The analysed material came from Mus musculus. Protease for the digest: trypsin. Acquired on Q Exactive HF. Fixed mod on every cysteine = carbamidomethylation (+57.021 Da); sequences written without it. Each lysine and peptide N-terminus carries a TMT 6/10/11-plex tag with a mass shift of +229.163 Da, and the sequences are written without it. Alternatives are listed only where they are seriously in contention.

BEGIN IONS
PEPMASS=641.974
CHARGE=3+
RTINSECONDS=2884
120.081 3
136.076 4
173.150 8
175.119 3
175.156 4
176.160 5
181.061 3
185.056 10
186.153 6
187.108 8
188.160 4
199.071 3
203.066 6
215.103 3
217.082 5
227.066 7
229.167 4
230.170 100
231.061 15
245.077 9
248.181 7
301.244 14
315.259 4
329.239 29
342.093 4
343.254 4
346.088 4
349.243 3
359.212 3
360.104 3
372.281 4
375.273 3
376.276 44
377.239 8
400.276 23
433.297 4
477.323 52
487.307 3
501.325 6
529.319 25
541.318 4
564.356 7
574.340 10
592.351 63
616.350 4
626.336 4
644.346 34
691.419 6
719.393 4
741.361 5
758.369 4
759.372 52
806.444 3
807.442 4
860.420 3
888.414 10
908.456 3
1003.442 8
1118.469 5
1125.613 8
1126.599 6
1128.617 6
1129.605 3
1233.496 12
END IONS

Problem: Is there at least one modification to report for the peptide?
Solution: Modifications to report: none.

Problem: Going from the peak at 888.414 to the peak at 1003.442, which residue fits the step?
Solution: The match is aspartate (D): gap 115.028, residue mass 115.027.

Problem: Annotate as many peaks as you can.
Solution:
m/z 376.276: y1
m/z 477.323: y2
m/z 592.351: y3
m/z 691.419: y4
m/z 806.444: y5
m/z 329.239: b1
m/z 400.276: b2
m/z 529.319: b3
m/z 644.346: b4
m/z 759.372: b5
m/z 888.414: b6
m/z 1003.442: b7
m/z 1118.469: b8
m/z 1233.496: b9
m/z 574.340: y3-H2O
m/z 626.336: b4-H2O
m/z 741.361: b5-H2O
m/z 301.244: a1
m/z 372.281: a2
m/z 501.325: a3
m/z 616.350: a4
m/z 860.420: a6
m/z 187.108: DV-CO internal
m/z 199.071: DT-H2O internal
m/z 203.066: DD-CO internal
m/z 215.103: DV internal
m/z 217.082: DT internal
m/z 227.066: ED-H2O internal
m/z 231.061: DD internal
m/z 245.077: ED internal
m/z 342.093: EDD-H2O internal
m/z 346.088: DDD internal
m/z 360.104: EDD internal
m/z 230.170: whole tag

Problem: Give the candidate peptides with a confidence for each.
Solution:
  VAEDDEDDDVDTK [0.99]

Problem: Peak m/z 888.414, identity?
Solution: It is b6 at m/z 888.414: the first 6 residues (VAEDDE), charge 1+.

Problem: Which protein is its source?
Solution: Prothymosin alpha (Ptma, P26350), residues 91 to 103; the same sequence is also encoded elsewhere (other genes: 1).

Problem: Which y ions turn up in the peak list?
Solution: y1, y2, y3, y4 and y5.